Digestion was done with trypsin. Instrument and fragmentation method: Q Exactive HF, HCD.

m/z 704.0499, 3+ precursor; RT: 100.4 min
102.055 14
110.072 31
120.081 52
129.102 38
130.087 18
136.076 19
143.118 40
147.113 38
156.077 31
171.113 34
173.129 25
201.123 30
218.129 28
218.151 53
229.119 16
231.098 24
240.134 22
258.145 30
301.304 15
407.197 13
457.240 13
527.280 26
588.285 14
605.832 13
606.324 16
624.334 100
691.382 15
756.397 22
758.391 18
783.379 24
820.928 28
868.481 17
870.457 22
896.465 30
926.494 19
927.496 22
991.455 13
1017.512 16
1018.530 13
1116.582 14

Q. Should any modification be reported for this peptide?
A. No, there is none to report.

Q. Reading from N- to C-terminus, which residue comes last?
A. Residue: lysine (K).

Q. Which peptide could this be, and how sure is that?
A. GLSLVEMAVGRYPIPPPDAK
Confidence: 0.99

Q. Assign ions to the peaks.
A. 624.334 = y6, 218.151 = y2, 143.118 = a2, 147.113 = y1, 129.102 = y1-H2O, 171.113 = b2, 258.145 = b3, 201.123 = y2-NH3, 820.928 = y15++, 527.280 = y5, 240.134 = b3-H2O, 756.397 = y14++, 870.457 = y16++, 136.076 = Imm-Y, 130.087 = y1-NH3, 606.324 = y6-H2O, 229.119 = int VE, 102.055 = Imm-E, 605.832 = y11++

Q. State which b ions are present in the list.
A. b2 and b3.

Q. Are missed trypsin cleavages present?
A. 1 missed: after R11.